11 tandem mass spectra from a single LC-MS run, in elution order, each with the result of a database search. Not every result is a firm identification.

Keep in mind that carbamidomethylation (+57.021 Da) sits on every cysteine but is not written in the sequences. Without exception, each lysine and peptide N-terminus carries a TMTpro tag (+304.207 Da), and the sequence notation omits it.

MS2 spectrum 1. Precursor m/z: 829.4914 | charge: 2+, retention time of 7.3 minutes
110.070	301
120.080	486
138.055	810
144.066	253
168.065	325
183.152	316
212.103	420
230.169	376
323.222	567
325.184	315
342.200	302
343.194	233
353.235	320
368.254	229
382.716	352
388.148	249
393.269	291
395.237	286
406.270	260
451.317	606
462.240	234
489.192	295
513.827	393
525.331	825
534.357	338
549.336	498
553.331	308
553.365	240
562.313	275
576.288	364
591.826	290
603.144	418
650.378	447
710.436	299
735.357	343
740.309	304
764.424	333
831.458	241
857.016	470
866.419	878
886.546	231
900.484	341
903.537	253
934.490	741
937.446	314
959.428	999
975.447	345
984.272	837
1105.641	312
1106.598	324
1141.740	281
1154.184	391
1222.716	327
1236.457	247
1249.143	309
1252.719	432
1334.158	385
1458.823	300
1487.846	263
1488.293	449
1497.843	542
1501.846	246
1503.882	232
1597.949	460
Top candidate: TFPNIASATK
ID confidence: 0.99
Theoretical neutral mass: 1656.9696 Da
Intensity explained: 22%
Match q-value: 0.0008
From protein: Heme oxygenase 1 (HMOX1, P09601)
Location: 168-177
Protein's organism: Homo sapiens
Cleavage: one end was not made by the enzyme
Interpreted peaks: F immonium 120.080 | PNI internal 325.184 | IASA internal 343.194 | b(1) 406.270 | y(1) 451.317 | a(2) 525.331 | y(2)-18 534.357 | b(2) 553.331 | b(3) 650.378 | y(4) 710.436 | b(4) 764.424 | y(8) 1105.641 | b(8) 1106.598 | y(9) 1252.719

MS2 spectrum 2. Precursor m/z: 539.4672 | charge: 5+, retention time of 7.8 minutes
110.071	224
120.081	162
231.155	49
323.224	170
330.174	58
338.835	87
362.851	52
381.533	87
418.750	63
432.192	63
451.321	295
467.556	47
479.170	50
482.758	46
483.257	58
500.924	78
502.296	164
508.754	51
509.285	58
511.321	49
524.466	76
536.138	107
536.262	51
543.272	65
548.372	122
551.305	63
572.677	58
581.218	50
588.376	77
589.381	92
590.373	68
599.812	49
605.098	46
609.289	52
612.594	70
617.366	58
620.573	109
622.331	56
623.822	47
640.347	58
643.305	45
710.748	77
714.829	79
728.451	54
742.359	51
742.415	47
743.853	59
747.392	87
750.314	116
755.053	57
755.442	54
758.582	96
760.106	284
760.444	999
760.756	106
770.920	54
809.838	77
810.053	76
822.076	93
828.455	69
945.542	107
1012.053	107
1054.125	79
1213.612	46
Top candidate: PSQMEHAMETMMFTFHK at M+2
ID confidence: 0.45
Interpreted peaks: H immonium 110.071 | F immonium 120.081 | y(4)^2 418.750 | y(1) 451.321 | y(10)^3 536.262 | b(7)^2 543.272 | y(2) 588.376 | y(2) isotope 589.381 | b(3) 617.366 | b(10)-18^2 714.829

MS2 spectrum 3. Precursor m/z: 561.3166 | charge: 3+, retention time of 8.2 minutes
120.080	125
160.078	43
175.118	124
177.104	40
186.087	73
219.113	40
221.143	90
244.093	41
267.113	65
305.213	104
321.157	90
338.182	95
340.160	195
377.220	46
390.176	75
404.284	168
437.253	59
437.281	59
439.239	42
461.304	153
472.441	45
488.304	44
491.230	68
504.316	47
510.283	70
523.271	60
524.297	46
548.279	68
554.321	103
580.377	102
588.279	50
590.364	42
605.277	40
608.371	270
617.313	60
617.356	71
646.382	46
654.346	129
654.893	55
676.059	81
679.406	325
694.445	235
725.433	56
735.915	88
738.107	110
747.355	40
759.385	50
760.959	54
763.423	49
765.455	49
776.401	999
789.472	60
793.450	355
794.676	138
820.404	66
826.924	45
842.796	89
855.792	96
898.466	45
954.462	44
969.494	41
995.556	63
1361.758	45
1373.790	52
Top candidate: VGFANLPNQVYR
ID confidence: 0.99
Theoretical neutral mass: 1680.9272 Da
Intensity explained: 55%
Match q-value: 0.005
From protein: Septin-7 (SEPTIN7, Q16181)
Location: 31-42
Protein's organism: Homo sapiens
Cleavage: one end was not made by the enzyme
Interpreted peaks: F immonium 120.080 | y(1) 175.118 | AN internal 186.087 | FA internal 219.113 | intact tag 305.213 | y(2)-17 321.157 | y(2) 338.182 | PNQ internal 340.160 | GFAN internal 390.176 | b(1) 404.284 | y(3) 437.253 | b(2) 461.304 | y(4)-17 548.279 | a(3) 580.377 | b(3)-18 590.364 | b(3) 608.371 | b(4) 679.406 | y(6)-17 759.385 | a(5) 765.455 | y(6) 776.401 | b(5) 793.450

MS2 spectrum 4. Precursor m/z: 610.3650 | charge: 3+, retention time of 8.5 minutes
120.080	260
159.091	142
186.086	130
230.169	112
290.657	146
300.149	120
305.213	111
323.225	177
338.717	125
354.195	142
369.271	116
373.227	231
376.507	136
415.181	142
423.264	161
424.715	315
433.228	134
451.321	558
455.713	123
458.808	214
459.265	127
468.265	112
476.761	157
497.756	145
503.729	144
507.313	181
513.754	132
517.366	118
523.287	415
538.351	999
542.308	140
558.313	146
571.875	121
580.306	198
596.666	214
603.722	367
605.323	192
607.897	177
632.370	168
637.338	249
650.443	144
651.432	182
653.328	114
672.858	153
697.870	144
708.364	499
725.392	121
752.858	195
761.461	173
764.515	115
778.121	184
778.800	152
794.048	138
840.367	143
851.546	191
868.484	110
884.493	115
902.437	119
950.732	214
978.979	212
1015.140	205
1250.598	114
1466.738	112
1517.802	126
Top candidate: SMGQ[Deamidated]RLSLISK
ID confidence: 0.90
Theoretical neutral mass: 1828.0738 Da
Intensity explained: 27%
From protein: Trifunctional enzyme subunit beta, mitochondrial (HADHB, P55084)
Location: 191-201
Protein's organism: Homo sapiens
Interpreted peaks: intact tag 305.213 | b(5)-17^2 424.715 | b(5)^2 433.228 | y(1) 451.321 | b(2) 523.287 | y(2) 538.351 | b(3) 580.306 | y(3) 651.432 | y(4) 764.515 | y(5) 851.546

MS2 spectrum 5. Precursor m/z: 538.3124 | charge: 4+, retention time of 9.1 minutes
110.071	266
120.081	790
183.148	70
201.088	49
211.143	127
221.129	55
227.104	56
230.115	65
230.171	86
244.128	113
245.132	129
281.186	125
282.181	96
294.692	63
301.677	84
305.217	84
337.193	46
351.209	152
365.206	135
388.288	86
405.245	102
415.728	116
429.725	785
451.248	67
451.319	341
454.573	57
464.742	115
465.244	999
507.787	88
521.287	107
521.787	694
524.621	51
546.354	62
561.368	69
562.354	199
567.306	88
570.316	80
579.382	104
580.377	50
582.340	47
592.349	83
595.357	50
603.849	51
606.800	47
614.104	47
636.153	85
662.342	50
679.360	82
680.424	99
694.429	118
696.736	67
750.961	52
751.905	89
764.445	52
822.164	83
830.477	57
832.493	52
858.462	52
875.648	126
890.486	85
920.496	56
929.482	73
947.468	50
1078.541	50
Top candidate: MVGHEALPLAFTQK
ID confidence: 0.99
Theoretical neutral mass: 2149.2215 Da
Intensity explained: 61%
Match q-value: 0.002
Cleavage: one end was not made by the enzyme
Interpreted peaks: H immonium 110.071 | F immonium 120.081 | LP-28 internal 183.148 | EA internal 201.088 | LP internal 211.143 | TQ internal 230.115 | ALP internal 282.181 | b(4)^2 365.206 | y(4)-18^2 405.245 | b(5)^2 429.725 | y(1) 451.319 | b(6)^2 465.244 | b(7)^2 521.787 | y(2)-18 561.368 | y(2)-17 562.354 | b(8)^2 570.316 | y(2) 579.382 | b(3) 592.349 | y(3) 680.424 | b(6) 929.482

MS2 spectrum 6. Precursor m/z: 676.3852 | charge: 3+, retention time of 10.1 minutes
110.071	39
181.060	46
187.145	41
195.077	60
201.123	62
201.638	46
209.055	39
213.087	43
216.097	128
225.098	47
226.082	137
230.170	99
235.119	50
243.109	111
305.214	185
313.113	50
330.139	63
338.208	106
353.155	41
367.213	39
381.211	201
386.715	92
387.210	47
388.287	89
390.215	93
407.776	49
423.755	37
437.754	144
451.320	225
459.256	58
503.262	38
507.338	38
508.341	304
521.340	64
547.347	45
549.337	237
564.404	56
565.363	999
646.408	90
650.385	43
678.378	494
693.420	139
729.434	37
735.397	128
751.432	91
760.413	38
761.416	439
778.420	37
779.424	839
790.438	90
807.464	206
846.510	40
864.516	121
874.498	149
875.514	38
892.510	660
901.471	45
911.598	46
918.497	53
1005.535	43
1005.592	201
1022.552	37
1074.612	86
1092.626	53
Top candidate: PFETLLSQNQGGK
ID confidence: 0.99
Theoretical neutral mass: 2026.1344 Da
Intensity explained: 72%
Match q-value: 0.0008
From protein: Glutathione S-transferase P (GSTP1, P09211)
Location: 129-141
Protein's organism: Homo sapiens
Interpreted peaks: LS internal 201.123 | SQ internal 216.097 | QN internal 243.109 | intact tag 305.214 | SQN internal 330.139 | y(1) 451.320 | y(2) 508.341 | a(2) 521.340 | b(2) 549.337 | y(3) 565.363 | a(3) 650.385 | b(3) 678.378 | y(4) 693.420 | a(4) 751.432 | b(4)-18 761.416 | b(4) 779.424 | y(5)-17 790.438 | y(5) 807.464 | a(5) 864.516 | b(5)-18 874.498 | b(5) 892.510 | y(6)-17 918.497 | y(7)-17 1005.535 | b(6) 1005.592 | y(7) 1022.552 | b(7)-18 1074.612 | b(7) 1092.626

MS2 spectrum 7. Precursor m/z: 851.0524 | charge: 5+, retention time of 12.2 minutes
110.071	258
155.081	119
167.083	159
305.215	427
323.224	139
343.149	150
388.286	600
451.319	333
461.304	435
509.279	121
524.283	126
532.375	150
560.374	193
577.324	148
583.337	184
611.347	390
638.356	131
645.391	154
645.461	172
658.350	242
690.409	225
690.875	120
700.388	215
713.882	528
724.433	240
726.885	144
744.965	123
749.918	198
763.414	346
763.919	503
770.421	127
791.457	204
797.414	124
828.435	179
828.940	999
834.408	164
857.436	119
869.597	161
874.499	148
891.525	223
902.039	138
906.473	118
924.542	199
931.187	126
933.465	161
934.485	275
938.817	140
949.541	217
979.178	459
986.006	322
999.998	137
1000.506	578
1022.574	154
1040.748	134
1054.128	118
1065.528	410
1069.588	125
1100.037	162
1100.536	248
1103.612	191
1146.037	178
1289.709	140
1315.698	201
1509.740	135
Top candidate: NSALTVQDVGHVMPGGMMCIVKPDGPPQLCK at M+2
ID confidence: 0.99
Theoretical neutral mass: 4248.2171 Da
Intensity explained: 52%
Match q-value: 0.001
From protein: Disco-interacting protein 2 homolog B (DIP2B, Q9P265)
Location: 715-745
Protein's organism: Homo sapiens
Interpreted peaks: H immonium 110.071 | intact tag 305.215 | y(1) 451.319 | b(3) 577.324 | y(10)^3 583.337 | y(2) 611.347 | KPD internal 645.391 | IVK internal 645.461 | y(9)^2 658.350 | b(4) 690.409 | b(11)^2 713.882 | y(3) 724.433 | b(12)^2 763.414 | b(12)^2 isotope 763.919 | b(5) 791.457 | b(13)^2 828.940 | y(10)^2 874.499 | b(16)^2 934.485 | y(5) 949.541 | b(17)^2 999.998 | b(17)^2 isotope 1000.506 | b(18)^2 1065.528 | y(7) 1103.612 | b(10) 1289.709 | y(9) 1315.698

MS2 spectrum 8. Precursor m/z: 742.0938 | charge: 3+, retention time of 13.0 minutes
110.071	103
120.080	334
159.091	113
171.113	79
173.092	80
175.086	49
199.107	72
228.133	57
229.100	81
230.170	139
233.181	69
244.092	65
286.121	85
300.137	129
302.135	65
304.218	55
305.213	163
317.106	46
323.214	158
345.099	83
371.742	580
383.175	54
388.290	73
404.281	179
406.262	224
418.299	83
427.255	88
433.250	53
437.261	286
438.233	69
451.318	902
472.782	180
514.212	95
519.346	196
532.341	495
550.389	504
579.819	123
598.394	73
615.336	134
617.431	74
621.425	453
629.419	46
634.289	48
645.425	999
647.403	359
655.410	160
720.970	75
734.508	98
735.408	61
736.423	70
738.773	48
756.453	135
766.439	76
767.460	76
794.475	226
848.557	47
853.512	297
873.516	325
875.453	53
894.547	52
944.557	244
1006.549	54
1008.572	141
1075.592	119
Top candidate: VQLPMAMTAENLAVK
ID confidence: 0.99
Theoretical neutral mass: 2223.2616 Da
Intensity explained: 49%
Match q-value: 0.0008
From protein: 3-ketoacyl-CoA thiolase, mitochondrial (ACAA2, P42765)
Location: 157-171
Protein's organism: Homo sapiens
Cleavage: one end was not made by the enzyme
Interpreted peaks: AV internal 171.113 | TA internal 173.092 | NL internal 228.133 | PM internal 229.100 | EN internal 244.092 | PMA internal 300.137 | TAE internal 302.135 | intact tag 305.213 | b(1) 404.281 | y(1) 451.318 | b(2) 532.341 | y(2) 550.389 | a(3) 617.431 | y(3) 621.425 | b(3) 645.425 | y(4) 734.508 | precursor-17^3 736.423 | y(5) 848.557 | b(5) 873.516 | b(6) 944.557 | b(7) 1075.592

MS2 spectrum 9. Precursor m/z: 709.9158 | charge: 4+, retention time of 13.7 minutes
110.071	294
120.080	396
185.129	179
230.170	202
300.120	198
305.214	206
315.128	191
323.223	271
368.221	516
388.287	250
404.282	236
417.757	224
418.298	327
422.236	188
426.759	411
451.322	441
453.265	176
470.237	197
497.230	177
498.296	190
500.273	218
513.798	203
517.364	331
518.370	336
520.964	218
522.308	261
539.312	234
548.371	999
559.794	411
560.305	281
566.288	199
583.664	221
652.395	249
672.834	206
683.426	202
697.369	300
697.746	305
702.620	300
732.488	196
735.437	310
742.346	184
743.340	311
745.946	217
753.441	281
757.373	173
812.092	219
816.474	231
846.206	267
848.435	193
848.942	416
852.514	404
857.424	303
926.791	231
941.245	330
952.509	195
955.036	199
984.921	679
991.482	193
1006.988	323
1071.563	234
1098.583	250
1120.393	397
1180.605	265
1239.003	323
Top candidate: AYLTVLADQATPTN[Deamidated]RLAALPK
ID confidence: 0.60
Other contenders: AYLTVLADQ[Deamidated]ATPTNRLAALPK [0.20]
Interpreted peaks (best match): intact tag 305.214 | y(1) 451.322 | b(2) 539.312 | y(2) 548.371 | b(3) 652.395 | y(4) 732.488 | b(4)-18 735.437 | b(4) 753.441 | b(5) 852.514 | b(15)-17^2 952.509

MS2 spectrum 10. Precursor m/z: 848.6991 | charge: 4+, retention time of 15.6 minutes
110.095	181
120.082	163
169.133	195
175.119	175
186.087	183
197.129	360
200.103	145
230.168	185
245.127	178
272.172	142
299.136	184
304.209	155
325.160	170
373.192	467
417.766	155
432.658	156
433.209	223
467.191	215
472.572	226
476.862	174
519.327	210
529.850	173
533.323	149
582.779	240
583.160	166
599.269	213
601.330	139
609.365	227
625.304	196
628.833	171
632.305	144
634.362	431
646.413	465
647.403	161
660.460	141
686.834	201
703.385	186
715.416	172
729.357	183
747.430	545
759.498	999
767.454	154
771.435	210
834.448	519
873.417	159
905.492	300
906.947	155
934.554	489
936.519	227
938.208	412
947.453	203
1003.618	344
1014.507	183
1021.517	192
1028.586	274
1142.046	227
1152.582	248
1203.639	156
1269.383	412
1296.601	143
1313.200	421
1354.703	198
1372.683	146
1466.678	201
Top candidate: DILLPFQGQLDSIPVSNPSCPM[Oxidation]IPLYR at M+1
ID confidence: 0.70
Interpreted peaks: F immonium 120.082 | y(1) 175.119 | b(2) 533.323 | y(10)^2 625.304 | b(3) 646.413 | b(4) 759.498 | y(7) 905.492 | b(6) 1003.618

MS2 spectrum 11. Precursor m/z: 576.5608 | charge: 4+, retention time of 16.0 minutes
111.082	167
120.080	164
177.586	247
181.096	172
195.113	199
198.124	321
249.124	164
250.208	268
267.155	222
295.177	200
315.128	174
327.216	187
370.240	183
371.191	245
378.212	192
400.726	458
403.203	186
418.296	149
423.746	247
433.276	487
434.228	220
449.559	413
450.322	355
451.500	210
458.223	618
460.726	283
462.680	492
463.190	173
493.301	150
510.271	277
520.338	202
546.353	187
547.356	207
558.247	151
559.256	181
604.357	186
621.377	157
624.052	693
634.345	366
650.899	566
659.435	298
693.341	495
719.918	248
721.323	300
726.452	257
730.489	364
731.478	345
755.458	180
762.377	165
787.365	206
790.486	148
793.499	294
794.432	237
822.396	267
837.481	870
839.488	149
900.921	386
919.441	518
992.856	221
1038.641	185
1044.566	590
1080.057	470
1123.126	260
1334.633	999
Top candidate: AGLLALEFYTPEAFNWR at M+1
ID confidence: 0.85
Theoretical neutral mass: 2301.2118 Da
Intensity explained: 20%
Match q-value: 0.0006
From protein: Dipeptidyl peptidase 3 (DPP3, Q9NY33)
Location: 549-565
Protein's organism: Homo sapiens
Interpreted peaks: F immonium 120.080 | b(2) 433.276 | y(3)-17 458.223 | b(3) 546.353 | b(3) isotope 547.356 | b(4) 659.435 | y(5) 693.341 | y(11)-18^2 721.323 | b(5) 730.489 | y(6) 822.396 | y(7) 919.441

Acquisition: The sample comes from Homo sapiens. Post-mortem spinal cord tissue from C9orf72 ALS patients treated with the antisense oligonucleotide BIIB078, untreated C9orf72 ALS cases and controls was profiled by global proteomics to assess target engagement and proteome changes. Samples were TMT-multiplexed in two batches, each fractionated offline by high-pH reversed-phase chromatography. Sample details: run type: fraction series; material: spinal cord tissue; extract: high-pH reversed-phase peptide fraction; fraction: 23. The protease used was trypsin. For these measurements the instrument was Orbitrap Astral and fragmentation was done by HCD.